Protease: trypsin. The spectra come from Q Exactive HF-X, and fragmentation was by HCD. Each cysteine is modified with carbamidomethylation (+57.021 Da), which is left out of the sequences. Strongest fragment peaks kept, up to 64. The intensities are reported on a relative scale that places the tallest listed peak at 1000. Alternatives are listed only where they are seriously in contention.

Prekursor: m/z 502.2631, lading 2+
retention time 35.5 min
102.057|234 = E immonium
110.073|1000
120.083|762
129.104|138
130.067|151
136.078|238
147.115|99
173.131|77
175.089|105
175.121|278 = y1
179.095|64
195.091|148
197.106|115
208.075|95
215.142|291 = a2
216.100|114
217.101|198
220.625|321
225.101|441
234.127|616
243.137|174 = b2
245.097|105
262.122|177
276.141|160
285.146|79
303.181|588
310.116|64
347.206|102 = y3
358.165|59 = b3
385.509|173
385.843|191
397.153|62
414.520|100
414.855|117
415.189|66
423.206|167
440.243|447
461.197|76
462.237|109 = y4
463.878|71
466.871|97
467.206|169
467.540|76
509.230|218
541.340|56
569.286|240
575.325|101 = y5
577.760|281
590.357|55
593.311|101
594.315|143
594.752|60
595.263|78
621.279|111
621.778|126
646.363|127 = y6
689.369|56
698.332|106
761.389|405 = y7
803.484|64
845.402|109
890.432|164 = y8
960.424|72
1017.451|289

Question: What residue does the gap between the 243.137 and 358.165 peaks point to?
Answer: The interval measures 115.028 and matches aspartate (D), residue mass 115.027.

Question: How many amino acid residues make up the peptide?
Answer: Residue count: 9.

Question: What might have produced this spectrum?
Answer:
#1 IEDALN(+0.98)ATR, 0.99